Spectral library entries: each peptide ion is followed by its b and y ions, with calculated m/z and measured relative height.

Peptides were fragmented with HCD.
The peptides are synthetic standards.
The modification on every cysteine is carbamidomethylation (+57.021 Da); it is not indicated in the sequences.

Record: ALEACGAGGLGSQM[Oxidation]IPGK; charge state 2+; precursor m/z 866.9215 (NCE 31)
147.113;6 y1
185.128;25 b2
204.134;13 y2
301.187;100 y3
314.171;20 b3
385.208;9 b4
414.271;5 y4
545.239;4 b5
561.307;6 y5
602.260;3 b6
673.297;3 b7
689.365;3 y6
776.397;6 y7
787.340;3 b9
833.419;17 y8
900.424;3 b10
946.503;4 y9
1003.524;8 y10
1060.546;21 y11
1131.583;8 y12
1188.604;16 y13
1319.572;3 b14
1348.635;11 y14
1419.672;5 y15

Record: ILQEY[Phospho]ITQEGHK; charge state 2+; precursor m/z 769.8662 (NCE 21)
147.113;7 y1
227.175;7 b2
341.193;12 y3
355.234;22 b3
470.236;14 y4
484.277;5 b4
598.294;13 y5
656.782;100 y10^2
699.342;22 y6
713.324;30 y11^2
727.306;12 b5
812.426;16 y7
840.390;15 b6
1055.456;20 y8
1069.497;6 b8
1184.498;44 y9
1198.539;6 b9
1312.557;5 y10

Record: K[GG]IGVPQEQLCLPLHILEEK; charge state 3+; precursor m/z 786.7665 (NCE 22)
147.113;3 y1
276.155;7 y2
356.229;24 b2
384.716;1 y6^2
405.198;2 y3
413.251;3 b3
433.740;1 b7^2
489.785;8 y8^2
497.769;3 b8^2
512.319;44 b4
518.282;4 y4
546.327;3 y9^2
554.311;5 b9^2
626.342;4 y10^2
631.366;4 y5
634.327;7 b10^2
682.884;3 y11^2
690.869;7 b11^2
737.430;2 b6
746.913;2 y12^2
768.425;9 y6
811.435;2 y13^2
864.467;2 b14^2
866.473;3 b7
875.464;2 y14^2
921.009;2 b15^2
923.990;100 y15^2
973.524;7 y16^2
977.551;2 b16^2
978.562;27 y8
994.532;4 b8
1002.035;70 y17^2
1042.072;7 b17^2
1058.577;5 y18^2
1091.646;4 y9
1106.593;3 b18^2
1107.616;4 b9
1251.677;8 y10
1364.761;2 y11
1380.730;2 b11

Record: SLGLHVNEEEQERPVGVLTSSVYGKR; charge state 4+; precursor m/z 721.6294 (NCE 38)
175.119;57 y1
201.123;21 b2
237.138;16 y6^3
258.145;36 b3
262.153;7 y4^2
266.149;4 y7^3
303.214;4 y2
311.687;4 y5^2
355.203;7 y6^2
360.235;37 y3
371.229;4 b4
398.719;10 y7^2
449.243;5 y8^2
508.288;36 b5
523.299;100 y4
607.356;22 b6
622.367;36 y5
709.399;52 y6
721.399;7 b7
761.368;23 b13^2
796.431;81 y7
809.895;4 b14^2
838.430;7 y22^3
850.442;12 b8
859.429;12 b15^2
887.940;74 b16^2
897.479;59 y8
937.474;61 b17^2
953.013;3 y17^2
979.484;6 b9
994.016;10 b18^2
1010.563;9 y9
1017.534;4 y18^2
1044.540;4 b19^2
1108.527;5 b10
1139.077;8 y20^2
1188.611;3 y21^2
1236.585;4 b11
1365.628;4 b12

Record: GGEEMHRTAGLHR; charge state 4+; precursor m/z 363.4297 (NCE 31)
115.050;21 b2
156.593;14 y2^2
175.119;49 y1
213.135;3 y3^2
241.645;5 y4^2
244.093;4 b3
270.828;5 y7^3
277.164;1 y5^2
312.178;32 y2
316.514;47 y8^3
327.688;2 y6^2
360.194;22 y9^3
403.209;7 y10^3
405.738;42 y7^2
425.262;7 y3
474.268;100 y8^2
482.283;37 y4
485.214;3 b9^2
539.788;46 y9^2
553.320;15 y5
604.309;32 y10^2
654.368;15 y6

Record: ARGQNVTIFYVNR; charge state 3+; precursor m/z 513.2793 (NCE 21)
175.119;1 y1
264.138;3 b5^2
276.150;4 y4^2
289.162;6 y2
313.672;19 b6^2
349.685;25 y5^2
364.196;40 b7^2
388.230;26 y3
406.227;10 y6^2
413.226;2 b4
420.738;11 b8^2
456.751;4 y7^2
494.272;7 b9^2
527.268;18 b5
551.294;55 y4
575.804;3 b10^2
626.337;20 b6
627.336;5 y10^2
698.362;100 y5
727.385;30 b7
811.446;37 y6
840.469;26 b8
912.494;33 y7
987.537;5 b9

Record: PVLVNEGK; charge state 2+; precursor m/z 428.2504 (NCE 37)
147.113;20 y1
197.128;94 b2
204.134;95 y2
310.213;28 b3
333.177;48 y3
409.281;5 b4
447.220;100 y4
523.324;2 b5
546.288;52 y5
659.372;61 y6
758.441;22 y7